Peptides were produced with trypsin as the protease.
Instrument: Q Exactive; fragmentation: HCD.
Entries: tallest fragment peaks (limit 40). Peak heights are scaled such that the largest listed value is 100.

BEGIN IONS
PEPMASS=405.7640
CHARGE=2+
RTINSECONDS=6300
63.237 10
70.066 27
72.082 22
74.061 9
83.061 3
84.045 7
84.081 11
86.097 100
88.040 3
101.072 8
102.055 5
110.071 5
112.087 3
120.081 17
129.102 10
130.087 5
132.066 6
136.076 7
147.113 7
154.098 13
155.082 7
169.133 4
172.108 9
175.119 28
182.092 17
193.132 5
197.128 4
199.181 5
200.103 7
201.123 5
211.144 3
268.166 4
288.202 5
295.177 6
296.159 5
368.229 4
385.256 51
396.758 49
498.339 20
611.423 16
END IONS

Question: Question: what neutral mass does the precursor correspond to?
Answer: Applying (m/z − 1.00728) × 2 yields 809.513 Da.

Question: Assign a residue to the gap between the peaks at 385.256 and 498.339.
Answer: Gap: 113.083 | Match: leucine or isoleucine (L/I) | Residue mass: 113.084

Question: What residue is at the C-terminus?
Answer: Arginine, written R.

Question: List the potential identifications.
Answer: QAILPLR, probability 99%

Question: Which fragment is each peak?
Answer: 70.066: P immonium, 84.045: Q-NH3 immonium, 86.097: L/I immonium, 101.072: a1, 112.087: R-NH3 immonium, 172.108: a2, 175.119: y1, 182.092: b2-H2O, 200.103: b2, 211.144: int. LP, 288.202: y2, 295.177: b3-H2O, 296.159: b3-NH3, 368.229: y3-NH3, 385.256: y3, 396.758: precursor-H2O++, 498.339: y4, 611.423: y5

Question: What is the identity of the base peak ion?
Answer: At m/z 86.097: L/I immonium, corresponding to the immonium ion of leucine or isoleucine.

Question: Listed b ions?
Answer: b2.

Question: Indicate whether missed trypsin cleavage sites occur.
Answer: There are none.

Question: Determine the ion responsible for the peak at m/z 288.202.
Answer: m/z 288.202 = y2; the last 2 residues (LR), charge 1+.